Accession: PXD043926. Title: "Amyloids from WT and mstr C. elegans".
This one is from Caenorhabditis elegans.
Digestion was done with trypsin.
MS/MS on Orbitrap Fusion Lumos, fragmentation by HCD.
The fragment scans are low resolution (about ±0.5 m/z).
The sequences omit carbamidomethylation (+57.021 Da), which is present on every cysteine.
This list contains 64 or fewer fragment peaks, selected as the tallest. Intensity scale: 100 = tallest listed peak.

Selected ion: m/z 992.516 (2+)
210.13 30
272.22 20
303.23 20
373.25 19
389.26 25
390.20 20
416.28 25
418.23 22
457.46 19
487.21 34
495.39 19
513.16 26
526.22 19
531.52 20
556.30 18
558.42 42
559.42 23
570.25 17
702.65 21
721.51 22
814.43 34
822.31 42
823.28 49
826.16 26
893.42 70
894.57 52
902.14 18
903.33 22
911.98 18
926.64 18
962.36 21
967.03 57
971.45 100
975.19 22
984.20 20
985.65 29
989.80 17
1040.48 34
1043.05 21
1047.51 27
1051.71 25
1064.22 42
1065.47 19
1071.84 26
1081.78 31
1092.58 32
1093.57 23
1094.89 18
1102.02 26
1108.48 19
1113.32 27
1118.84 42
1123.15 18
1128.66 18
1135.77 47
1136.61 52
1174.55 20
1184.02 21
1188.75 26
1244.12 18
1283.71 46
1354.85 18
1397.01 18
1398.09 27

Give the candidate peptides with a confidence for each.
GSTATLGNFAK[Carbamyl]ATYAALQR
Reliability: strong

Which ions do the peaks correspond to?
893.42 (y8); 1135.77 (y10); 1064.22 (y9); 822.31 (y7); 558.42 (y5); 487.21 (y4); 1047.51 (y9-17); 513.16 (b6-18); 416.28 (y3); 418.23 (b5); 721.51 (y6); 903.33 (b10-17); 303.23 (y2); 570.25 (b7-18)